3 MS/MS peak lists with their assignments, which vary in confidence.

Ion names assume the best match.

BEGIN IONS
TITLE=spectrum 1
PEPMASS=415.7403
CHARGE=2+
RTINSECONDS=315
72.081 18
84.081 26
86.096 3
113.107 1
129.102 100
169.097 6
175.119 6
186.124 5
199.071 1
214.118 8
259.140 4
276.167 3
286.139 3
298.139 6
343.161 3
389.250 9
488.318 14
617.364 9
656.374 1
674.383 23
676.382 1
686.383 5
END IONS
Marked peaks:
y1: 175.119
y2: 276.167
y3: 389.250
y4: 488.318
y5: 617.364
y6: 674.383
b2: 214.118
b3: 343.161
y2-17: 259.140
a1: 129.102
a2: 186.124
internal GEV: 286.139
imm(V): 72.081
imm(L/I): 86.096
Suggested sequence: [+57.0215]-VGEVITR (prob. 0.85)

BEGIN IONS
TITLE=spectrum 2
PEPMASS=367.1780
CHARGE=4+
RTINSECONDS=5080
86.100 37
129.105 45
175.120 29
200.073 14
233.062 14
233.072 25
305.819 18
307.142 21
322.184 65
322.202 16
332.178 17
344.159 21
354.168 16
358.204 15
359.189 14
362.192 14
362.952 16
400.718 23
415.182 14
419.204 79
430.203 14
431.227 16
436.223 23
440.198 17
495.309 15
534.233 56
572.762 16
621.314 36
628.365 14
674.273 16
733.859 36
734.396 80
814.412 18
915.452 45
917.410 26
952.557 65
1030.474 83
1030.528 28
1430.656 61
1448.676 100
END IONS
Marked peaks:
y1: 175.120
y2: 322.184
y3: 436.223
b5: 628.365
b7^2: 400.718
b8: 915.452
b8^3: 305.819
b9: 1030.474
b9^3: 344.159
b10^2: 572.762
y3-17: 419.204
y4-17: 534.233
Suggested sequence: LKEEKGDN[+0.9840]DNFR (prob. 0.65); else LKEEKGDNDN[+0.9840]FR (prob. 0.20)
The fragments leave the site open.

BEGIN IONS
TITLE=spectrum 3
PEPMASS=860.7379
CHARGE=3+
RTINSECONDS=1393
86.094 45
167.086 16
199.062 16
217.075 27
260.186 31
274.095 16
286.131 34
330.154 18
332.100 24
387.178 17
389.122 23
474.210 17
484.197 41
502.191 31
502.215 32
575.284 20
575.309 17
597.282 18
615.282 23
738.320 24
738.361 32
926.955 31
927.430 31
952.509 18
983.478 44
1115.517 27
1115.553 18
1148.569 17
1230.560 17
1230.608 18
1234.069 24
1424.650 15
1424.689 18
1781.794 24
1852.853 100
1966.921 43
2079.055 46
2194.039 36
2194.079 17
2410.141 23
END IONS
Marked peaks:
y5: 575.309
y6: 738.361
y8: 952.509
y9: 1115.553
y10: 1230.608
y11: 1424.650
y14: 1781.794
y15: 1852.853
y16^2: 983.478
y17: 2079.055
y18: 2194.039
y20: 2410.141
y21^2: 1234.069
b5: 502.215
b5-18: 484.197
b6-18: 597.282
imm(L/I): 86.094
Suggested sequence: LGDTDLIAEVEH[+57.0215]DYTIYGEELK (prob. 0.75)

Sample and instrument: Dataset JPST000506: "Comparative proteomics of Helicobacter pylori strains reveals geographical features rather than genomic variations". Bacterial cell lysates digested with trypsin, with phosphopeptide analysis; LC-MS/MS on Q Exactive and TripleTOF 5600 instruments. Proteolysis was carried out with trypsin.